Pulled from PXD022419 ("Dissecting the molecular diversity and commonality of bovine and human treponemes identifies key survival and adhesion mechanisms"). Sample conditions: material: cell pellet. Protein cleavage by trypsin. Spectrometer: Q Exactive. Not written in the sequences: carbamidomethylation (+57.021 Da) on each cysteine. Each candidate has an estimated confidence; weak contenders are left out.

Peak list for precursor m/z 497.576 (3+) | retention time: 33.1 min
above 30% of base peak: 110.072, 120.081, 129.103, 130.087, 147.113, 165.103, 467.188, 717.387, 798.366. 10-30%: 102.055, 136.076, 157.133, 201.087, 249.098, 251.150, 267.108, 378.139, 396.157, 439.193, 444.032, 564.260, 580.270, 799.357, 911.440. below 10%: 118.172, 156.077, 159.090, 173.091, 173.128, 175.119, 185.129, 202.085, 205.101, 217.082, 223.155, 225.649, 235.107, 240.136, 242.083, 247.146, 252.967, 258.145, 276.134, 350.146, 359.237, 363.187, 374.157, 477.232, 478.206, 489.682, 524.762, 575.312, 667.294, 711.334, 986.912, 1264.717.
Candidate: IAEEHLSFSNSEK
P(correct): 0.99
Competing matches: none close
Modifications: none
Theoretical neutral mass: 1489.7049 Da
Intensity explained: 70%
Bonds covered: 9 of 12
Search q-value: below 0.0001
Order not shown by the fragments: I1-A2, S11-E12
Assigned peaks: immonium E 102.055; immonium H 110.072; immonium F 120.081; y1-18 129.103; y1-17 130.087; y1 147.113; a2 157.133; y3-18(2+) 173.091; b2 185.129; int AE 201.087; int SE 217.082; int HL-28 223.155; int SF 235.107; int EH-18 249.098; int HL 251.150; y2-18 258.145; int EH 267.108; y3 363.187; int AEEH 467.188; y4 477.232; y9(2+) 524.762; y5 564.260; b5 580.270; y6 711.334; y7 798.366; y8 911.440